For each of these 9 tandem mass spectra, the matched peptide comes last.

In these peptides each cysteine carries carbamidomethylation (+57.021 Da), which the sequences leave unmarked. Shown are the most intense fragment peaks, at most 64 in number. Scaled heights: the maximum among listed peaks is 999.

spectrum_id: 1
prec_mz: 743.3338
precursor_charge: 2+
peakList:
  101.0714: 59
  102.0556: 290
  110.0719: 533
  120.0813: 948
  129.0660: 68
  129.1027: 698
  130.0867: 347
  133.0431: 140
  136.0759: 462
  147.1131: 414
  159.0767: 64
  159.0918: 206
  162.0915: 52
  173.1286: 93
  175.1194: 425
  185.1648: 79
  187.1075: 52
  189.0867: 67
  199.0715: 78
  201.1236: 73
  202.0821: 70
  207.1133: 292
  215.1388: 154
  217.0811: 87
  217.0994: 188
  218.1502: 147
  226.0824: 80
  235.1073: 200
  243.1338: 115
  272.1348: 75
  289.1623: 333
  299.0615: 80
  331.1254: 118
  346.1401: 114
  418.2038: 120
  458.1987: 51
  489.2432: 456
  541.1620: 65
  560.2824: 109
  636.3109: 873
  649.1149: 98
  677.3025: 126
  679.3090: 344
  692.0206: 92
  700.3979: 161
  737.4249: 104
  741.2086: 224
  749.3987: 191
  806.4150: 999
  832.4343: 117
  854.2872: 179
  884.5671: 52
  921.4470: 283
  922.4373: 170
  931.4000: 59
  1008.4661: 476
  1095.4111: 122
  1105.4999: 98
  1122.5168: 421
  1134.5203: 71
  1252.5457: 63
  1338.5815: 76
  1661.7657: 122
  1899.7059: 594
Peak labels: 175.1194 is y1 +R; 289.1623 is y2 +N; 418.2038 is y3 +E; 489.2432 is y4 +A; 636.3109 is y5 +F; 749.3987 is y6 +L; 806.4150 is y7 +G; 921.4470 is y8 +D; 1008.4661 is y9 +S; 1122.5168 is y10 +N; 1338.5815 is y12 +SE; 235.1073 is b2 +FS; 272.1348 is y2-17; 1105.4999 is y10-17; 217.0994 is b2-18; 346.1401 is b3-18; 207.1133 is a2; 189.0867 is internal SE-28; 199.0715 is internal SE-18; 202.0821 is internal NS; 217.0811 is internal SE; 331.1254 is internal SEN; 102.0556 is imm E; 120.0813 is imm F
Best candidate: FSENSDGLFAENR (prob. 0.99)
Precursor error: -0.1 ppm | Backbone bonds with an ion: 12 of 12

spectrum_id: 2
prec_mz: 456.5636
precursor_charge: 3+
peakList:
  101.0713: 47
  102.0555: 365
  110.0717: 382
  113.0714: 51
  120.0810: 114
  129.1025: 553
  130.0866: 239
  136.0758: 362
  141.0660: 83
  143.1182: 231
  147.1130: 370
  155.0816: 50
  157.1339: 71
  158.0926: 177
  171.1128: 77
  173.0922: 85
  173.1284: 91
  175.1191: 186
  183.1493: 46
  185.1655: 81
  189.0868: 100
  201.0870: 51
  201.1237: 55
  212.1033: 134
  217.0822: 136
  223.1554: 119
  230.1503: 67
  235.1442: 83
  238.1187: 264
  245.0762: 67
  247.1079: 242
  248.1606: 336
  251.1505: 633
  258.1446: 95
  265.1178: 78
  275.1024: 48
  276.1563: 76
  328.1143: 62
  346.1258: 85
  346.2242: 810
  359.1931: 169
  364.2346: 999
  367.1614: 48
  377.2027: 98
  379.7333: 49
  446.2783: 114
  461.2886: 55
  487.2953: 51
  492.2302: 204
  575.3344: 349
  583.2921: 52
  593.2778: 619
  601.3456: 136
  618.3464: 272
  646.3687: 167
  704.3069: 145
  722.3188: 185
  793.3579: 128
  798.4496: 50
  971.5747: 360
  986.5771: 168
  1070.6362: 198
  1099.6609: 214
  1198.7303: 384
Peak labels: 147.1130 is y1 +K; 248.1606 is y2 +T; 377.2027 is y3 +E; 492.2302 is y4 +D; 593.2778 is y5 +T; 722.3188 is y6 +E; 793.3579 is y7 +A; 251.1505 is b2 +HL; 364.2346 is b3 +L; 461.2886 is b4 +P; 575.3344 is b5 +N; 646.3687 is b6 +A; 129.1025 is y1-18; 130.0866 is y1-17; 230.1503 is y2-18; 359.1931 is y3-18; 704.3069 is y6-18; 346.2242 is b3-18; 223.1554 is a2; 173.0922 is internal AE-28; 189.0868 is internal TD-28; 201.0870 is internal AE; 212.1033 is internal PN; 217.0822 is internal TD; 245.0762 is internal DE; 328.1143 is internal ETD-18; 346.1258 is internal ETD; 102.0555 is imm E; 110.0717 is imm H
Best candidate: HLLPNAETDETK (prob. 0.99)
Precursor error: -2.8 ppm | Backbone bonds with an ion: 10 of 11

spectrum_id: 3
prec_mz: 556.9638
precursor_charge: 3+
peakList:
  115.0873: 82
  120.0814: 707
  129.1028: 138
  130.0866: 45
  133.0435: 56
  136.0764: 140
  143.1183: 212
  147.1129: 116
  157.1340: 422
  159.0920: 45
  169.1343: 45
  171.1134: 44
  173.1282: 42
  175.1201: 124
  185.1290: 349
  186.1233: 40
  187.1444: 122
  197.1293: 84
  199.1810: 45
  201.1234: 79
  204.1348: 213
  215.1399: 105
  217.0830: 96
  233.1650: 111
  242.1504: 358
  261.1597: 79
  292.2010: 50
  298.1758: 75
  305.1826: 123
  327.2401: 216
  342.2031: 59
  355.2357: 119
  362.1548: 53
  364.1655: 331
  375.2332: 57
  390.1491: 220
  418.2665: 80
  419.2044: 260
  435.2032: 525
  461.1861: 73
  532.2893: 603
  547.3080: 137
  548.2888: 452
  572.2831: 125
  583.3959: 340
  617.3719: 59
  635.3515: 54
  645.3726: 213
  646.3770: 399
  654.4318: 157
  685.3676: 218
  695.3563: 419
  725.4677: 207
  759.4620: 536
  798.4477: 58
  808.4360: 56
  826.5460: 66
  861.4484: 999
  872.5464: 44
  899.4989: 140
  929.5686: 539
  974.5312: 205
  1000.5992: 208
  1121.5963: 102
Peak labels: 147.1129 is y1 +K; 204.1348 is y2 +G; 364.1655 is y3 +C; 435.2032 is y4 +A; 548.2888 is y5 +I; 695.3563 is y6 +F; 808.4360 is y7 +L; 419.2044 is b3 +RFD; 532.2893 is b4 +L; 645.3726 is b5 +I; 861.4484 is b7 +TD; 974.5312 is b8 +L; 1121.5963 is b9 +F; 129.1028 is y1-18; 130.0866 is y1-17; 186.1233 is y2-18; 157.1340 is internal IA-28; 185.1290 is internal IA; 187.1444 is internal IT-28; 197.1293 is internal IT-18; 215.1399 is internal IT; 217.0830 is internal TD; 233.1650 is internal LF-28; 261.1597 is internal LF; 342.2031 is internal DLI; 120.0814 is imm F; 133.0435 is imm C(cam)
Best candidate: RFDLITDLFIACGK (prob. 0.99)
Precursor error: -0.6 ppm | Backbone bonds with an ion: 10 of 13

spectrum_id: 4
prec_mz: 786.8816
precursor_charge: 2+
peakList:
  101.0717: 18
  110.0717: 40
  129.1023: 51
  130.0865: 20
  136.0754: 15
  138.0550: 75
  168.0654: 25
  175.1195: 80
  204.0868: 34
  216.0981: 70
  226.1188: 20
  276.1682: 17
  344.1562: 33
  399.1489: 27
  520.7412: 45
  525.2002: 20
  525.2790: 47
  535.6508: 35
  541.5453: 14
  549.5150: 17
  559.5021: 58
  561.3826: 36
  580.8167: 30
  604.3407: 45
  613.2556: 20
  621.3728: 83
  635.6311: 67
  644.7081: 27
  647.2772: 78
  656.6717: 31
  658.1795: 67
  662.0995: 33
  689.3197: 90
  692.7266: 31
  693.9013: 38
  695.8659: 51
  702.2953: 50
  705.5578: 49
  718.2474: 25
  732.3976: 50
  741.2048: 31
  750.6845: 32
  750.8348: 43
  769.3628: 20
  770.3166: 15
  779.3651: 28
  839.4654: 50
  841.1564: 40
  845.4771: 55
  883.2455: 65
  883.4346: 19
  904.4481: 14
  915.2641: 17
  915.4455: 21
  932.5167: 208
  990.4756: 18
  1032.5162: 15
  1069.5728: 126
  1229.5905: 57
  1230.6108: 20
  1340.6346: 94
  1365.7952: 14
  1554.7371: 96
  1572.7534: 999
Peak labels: 175.1195 is y1 +R; 276.1682 is y2 +T; 604.3407 is y5 +QSL; 732.3976 is y6 +Q; 845.4771 is y7 +L; 932.5167 is y8 +S; 1069.5728 is y9 +H; 1229.5905 is y10 +C; 216.0981 is b2 +SQ; 344.1562 is b3 +Q; 1340.6346 is y11-17; 1572.7534 is parent; 101.0717 is imm Q; 110.0717 is imm H
Best candidate: SQQCHSLQQSLTR (prob. 0.99)
Precursor error: +0.8 ppm | Backbone bonds with an ion: 9 of 12

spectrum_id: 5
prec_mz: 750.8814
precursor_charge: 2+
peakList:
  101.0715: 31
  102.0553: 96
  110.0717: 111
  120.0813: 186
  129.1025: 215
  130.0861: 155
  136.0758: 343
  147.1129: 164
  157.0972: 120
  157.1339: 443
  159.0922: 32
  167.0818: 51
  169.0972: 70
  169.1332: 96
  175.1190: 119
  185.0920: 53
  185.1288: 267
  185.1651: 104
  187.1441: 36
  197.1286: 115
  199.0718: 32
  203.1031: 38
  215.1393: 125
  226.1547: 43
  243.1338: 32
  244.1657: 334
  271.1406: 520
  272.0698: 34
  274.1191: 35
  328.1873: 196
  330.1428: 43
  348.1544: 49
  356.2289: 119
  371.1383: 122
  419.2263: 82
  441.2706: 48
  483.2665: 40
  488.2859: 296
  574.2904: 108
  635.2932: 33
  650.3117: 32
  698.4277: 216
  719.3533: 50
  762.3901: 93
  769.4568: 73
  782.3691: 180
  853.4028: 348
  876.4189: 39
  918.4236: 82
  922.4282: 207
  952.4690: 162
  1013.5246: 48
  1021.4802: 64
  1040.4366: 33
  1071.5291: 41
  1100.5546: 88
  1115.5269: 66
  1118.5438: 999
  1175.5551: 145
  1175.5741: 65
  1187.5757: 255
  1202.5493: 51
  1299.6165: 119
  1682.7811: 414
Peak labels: 147.1129 is y1 +K; 244.1657 is y2 +P; 488.2859 is y4 +PF; 698.4277 is y6 +PL; 769.4568 is y7 +A; 1013.5246 is y9 +DE; 1100.5546 is y10 +S; 1187.5757 is y11 +S; 185.1288 is b2 +AL; 129.1025 is y1-18; 130.0861 is y1-17; 226.1547 is y2-18; 1299.6165 is y12-17; 650.3117 is y12-17^2+; 157.1339 is a2; 102.0553 is imm E; 120.0813 is imm F
Best candidate: ALESSDEAPLPFPK (prob. 0.99)
Precursor error: -1.7 ppm | Backbone bonds with an ion: 9 of 13

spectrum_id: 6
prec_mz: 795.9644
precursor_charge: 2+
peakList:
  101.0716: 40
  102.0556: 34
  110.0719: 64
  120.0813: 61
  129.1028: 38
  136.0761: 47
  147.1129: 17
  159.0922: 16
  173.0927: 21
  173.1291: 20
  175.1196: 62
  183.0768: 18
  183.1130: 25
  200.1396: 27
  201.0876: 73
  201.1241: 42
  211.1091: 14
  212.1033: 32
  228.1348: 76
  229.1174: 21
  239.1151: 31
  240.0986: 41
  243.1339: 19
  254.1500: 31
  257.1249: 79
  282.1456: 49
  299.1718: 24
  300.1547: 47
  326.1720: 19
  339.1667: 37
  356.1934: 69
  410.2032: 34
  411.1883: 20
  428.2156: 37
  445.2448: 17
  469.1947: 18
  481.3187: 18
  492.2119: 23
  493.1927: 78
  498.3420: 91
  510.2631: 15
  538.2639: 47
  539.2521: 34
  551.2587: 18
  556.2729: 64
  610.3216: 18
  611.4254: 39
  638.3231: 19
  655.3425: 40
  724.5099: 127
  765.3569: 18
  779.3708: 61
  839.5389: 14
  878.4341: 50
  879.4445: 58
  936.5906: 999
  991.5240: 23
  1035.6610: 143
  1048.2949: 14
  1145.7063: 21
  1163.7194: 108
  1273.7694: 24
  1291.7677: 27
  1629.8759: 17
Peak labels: 175.1196 is y1 +R; 498.3420 is y4 +PLL; 611.4254 is y5 +L; 724.5099 is y6 +I; 839.5389 is y7 +D; 936.5906 is y8 +P; 1035.6610 is y9 +V; 1163.7194 is y10 +Q; 1291.7677 is y11 +Q; 201.0876 is b2 +EA; 300.1547 is b3 +V; 428.2156 is b4 +Q; 556.2729 is b5 +Q; 655.3425 is b6 +V; 481.3187 is y4-17; 1145.7063 is y10-18; 1273.7694 is y11-18; 183.0768 is b2-18; 282.1456 is b3-18; 410.2032 is b4-18; 411.1883 is b4-17; 538.2639 is b5-18; 539.2521 is b5-17; 102.0556 is a1; 173.0927 is a2; 200.1396 is internal VQ-28; 201.1241 is internal DI-28; 228.1348 is internal VQ; 229.1174 is internal DI; 257.1249 is internal QQ; 299.1718 is internal AVQ; 326.1720 is internal PDI; 356.1934 is internal VQQ; 101.0716 is imm Q
Best candidate: EAVQQVPDILPLLR (prob. 0.99)
Precursor error: +0.1 ppm | Backbone bonds with an ion: 10 of 13

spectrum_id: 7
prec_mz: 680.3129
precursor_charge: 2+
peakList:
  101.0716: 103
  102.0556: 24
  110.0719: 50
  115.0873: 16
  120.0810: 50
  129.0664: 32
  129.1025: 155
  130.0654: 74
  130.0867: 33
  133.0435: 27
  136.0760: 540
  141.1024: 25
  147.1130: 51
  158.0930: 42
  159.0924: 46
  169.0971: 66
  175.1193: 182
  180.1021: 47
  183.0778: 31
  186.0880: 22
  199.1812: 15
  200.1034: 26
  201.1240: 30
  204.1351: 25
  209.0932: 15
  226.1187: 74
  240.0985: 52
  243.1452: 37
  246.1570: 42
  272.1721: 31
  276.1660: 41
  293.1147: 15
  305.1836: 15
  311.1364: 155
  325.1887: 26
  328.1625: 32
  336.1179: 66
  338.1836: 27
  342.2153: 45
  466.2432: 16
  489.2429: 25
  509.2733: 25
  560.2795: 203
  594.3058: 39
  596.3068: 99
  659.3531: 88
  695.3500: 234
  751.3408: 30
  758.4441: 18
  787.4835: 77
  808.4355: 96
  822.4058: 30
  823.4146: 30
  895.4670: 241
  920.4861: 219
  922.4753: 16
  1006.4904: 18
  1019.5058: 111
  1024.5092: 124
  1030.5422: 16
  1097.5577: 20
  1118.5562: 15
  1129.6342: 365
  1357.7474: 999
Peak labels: 175.1193 is y1 +R; 338.1836 is y2 +Y; 466.2432 is y3 +Q; 594.3058 is y4 +Q; 695.3500 is y5 +T; 808.4355 is y6 +I; 895.4670 is y7 +S; 1024.5092 is y8 +E; 336.1179 is b3 +DGY; 158.0930 is y1-17; 1006.4904 is y8-18; 101.0716 is imm Q; 102.0556 is imm E; 136.0760 is imm Y
Best candidate: DGYESITQQYR (prob. 0.99)
Precursor error: +0.7 ppm | Backbone bonds with an ion: 8 of 10

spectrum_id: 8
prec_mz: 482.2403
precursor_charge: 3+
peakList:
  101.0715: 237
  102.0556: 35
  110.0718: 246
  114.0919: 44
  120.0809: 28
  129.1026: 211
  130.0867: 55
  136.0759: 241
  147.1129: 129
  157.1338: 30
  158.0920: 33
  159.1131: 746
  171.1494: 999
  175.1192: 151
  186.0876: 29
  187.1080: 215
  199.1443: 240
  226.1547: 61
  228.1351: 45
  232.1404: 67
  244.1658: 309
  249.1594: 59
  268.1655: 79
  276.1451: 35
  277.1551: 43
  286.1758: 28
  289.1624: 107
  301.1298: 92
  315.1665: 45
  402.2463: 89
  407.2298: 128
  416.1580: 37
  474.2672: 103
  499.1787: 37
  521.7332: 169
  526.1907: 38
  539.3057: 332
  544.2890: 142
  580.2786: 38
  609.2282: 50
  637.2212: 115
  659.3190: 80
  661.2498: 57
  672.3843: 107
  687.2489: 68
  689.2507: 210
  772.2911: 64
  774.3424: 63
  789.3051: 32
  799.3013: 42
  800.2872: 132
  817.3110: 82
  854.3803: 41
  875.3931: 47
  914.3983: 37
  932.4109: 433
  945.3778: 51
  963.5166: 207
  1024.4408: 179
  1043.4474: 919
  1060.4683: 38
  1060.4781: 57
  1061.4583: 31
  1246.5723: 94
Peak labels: 147.1129 is y1 +K; 244.1658 is y2 +P; 407.2298 is y3 +Y; 544.2890 is y4 +H; 659.3190 is y5 +D; 774.3424 is y6 +D; 875.3931 is y7 +T; 932.4109 is y8 +G; 1060.4683 is y9 +Q; 580.2786 is y10^2+ +V; 1246.5723 is y11 +S; 199.1443 is b2 +VV; 286.1758 is b3 +S; 129.1026 is y1-18; 130.0867 is y1-17; 226.1547 is y2-18; 914.3983 is y8-18; 1043.4474 is y9-17; 521.7332 is y9-18^2+; 268.1655 is b3-18; 171.1494 is a2; 158.0920 is internal QG-28; 159.1131 is internal VS-28; 186.0876 is internal QG; 187.1080 is internal VS; 228.1351 is internal VQ; 301.1298 is internal HY; 315.1665 is internal SVQ; 416.1580 is internal DHY; 101.0715 is imm Q; 110.0718 is imm H; 136.0759 is imm Y
Best candidate: VVSVQGTDDHYPK (prob. 0.99)
Precursor error: -0.2 ppm | Backbone bonds with an ion: 11 of 12

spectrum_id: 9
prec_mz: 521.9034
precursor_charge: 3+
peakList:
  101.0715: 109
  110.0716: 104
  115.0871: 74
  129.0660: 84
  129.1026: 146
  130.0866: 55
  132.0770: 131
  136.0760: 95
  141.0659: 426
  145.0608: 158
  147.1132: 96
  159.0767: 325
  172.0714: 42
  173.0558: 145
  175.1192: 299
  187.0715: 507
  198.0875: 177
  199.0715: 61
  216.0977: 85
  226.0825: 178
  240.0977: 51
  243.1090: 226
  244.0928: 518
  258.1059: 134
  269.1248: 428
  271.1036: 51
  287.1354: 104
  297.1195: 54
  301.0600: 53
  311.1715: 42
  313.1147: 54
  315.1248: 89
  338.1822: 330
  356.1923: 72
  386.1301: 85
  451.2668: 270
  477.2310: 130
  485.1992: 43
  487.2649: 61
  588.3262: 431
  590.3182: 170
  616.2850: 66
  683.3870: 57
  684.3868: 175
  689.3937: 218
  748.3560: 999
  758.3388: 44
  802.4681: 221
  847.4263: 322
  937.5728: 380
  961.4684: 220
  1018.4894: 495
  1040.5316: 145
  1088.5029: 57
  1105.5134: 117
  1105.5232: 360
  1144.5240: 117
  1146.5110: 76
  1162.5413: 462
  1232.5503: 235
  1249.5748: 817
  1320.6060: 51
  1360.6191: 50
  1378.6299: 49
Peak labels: 175.1192 is y1 +R; 338.1822 is y2 +Y; 451.2668 is y3 +L; 588.3262 is y4 +H; 748.3560 is y5 +C; 847.4263 is y6 +V; 961.4684 is y7 +N; 1018.4894 is y8 +G; 1105.5232 is y9 +S; 1162.5413 is y10 +G; 1249.5748 is y11 +S; 1320.6060 is y12 +A; 187.0715 is b2 +AD; 244.0928 is b3 +G; 1088.5029 is y9-17; 1144.5240 is y10-18; 1232.5503 is y11-17; 616.2850 is y11-18^2+; 1360.6191 is y13-17; 226.0825 is b3-18; 297.1195 is b4-18; 159.0767 is a2; 216.0977 is a3; 101.0715 is internal GA-28; 129.0660 is internal GA; 145.0608 is internal SG; 172.0714 is internal GN; 173.0558 is internal DG; 110.0716 is imm H; 136.0760 is imm Y
Best candidate: ADGASGSGNVCHLYR (prob. 0.99)
Precursor error: -0.8 ppm | Backbone bonds with an ion: 13 of 14

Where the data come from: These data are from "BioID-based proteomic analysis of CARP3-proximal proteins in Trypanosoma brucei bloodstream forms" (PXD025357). Sample organism: Trypanosoma brucei. The peptides come from proteins digested with trypsin. MS used: Q Exactive. Processing: isotope clusters collapsed and converted to charge 1; other peaks left as measured.